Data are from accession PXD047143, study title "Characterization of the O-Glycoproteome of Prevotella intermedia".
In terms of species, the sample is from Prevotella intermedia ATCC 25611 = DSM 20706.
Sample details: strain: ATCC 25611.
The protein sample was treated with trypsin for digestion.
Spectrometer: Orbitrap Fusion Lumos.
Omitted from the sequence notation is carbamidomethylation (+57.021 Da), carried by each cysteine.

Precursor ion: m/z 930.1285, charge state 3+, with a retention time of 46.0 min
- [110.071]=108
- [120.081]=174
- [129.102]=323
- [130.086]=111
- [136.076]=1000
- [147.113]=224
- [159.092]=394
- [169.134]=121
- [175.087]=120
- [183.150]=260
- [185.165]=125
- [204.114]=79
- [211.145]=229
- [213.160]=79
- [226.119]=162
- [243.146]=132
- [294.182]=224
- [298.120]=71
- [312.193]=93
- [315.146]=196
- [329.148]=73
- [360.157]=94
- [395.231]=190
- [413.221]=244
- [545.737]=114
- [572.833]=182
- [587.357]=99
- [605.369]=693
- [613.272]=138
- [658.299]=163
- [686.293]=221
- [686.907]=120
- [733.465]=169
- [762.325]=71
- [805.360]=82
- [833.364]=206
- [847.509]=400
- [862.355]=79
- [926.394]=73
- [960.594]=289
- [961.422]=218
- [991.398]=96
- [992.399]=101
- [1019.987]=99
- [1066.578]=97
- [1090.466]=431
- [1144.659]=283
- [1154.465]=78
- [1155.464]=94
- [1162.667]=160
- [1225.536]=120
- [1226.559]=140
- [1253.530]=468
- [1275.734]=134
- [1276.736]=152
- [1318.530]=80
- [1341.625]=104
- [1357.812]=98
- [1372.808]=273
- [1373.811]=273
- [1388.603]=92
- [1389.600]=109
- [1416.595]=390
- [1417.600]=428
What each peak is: y1 +K at 147.113 | y2 +F at 294.182 | y3 +T at 395.231 | y5 +PL at 605.369 | y6 +K at 733.465 | y7 +N at 847.509 | y8 +I at 960.594 | y9 +W[Oxidation] at 1162.667 | y11 +PL at 1372.808 | y11^2+ at 686.907 | b4 at 329.148 | b7 +YGH at 686.293 | b8 +F at 833.364 | b9 +Q at 961.422 | b10 +E at 1090.466 | b10^2+ at 545.737 | b11 +Y at 1253.530 | b12 +Y at 1416.595 | y1-NH3 at 130.086 | y5-H2O at 587.357 | y9-H2O at 1144.659 | y9-H2O^2+ at 572.833 | b14-NH3^2+ at 805.360 | a2 at 129.102 | a7 at 658.299 | a11 at 1225.536 | a12 at 1388.603 | int PL-CO at 183.150 | int PL at 211.145 | int NK at 243.146 | int PLT at 312.193 | int PLW[Oxidation] at 413.221 | Imm-H at 110.071 | Imm-F at 120.081 | Imm-Y at 136.076 | Imm-W at 159.092 | y11 isotope at 1373.811 | a12 isotope at 1389.600 | b12 isotope at 1417.600
Call: VGGDYGHFQEYYPLW[Oxidation]INKPLTFK (confidence 90%)
Formula: C135H186N30O35
Theoretical neutral mass: 2787.3697 Da
Precursor mass error: -2.2 ppm
Share of listed intensity explained: 78%
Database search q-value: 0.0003
Precursor neutral mass: 2787.364 Da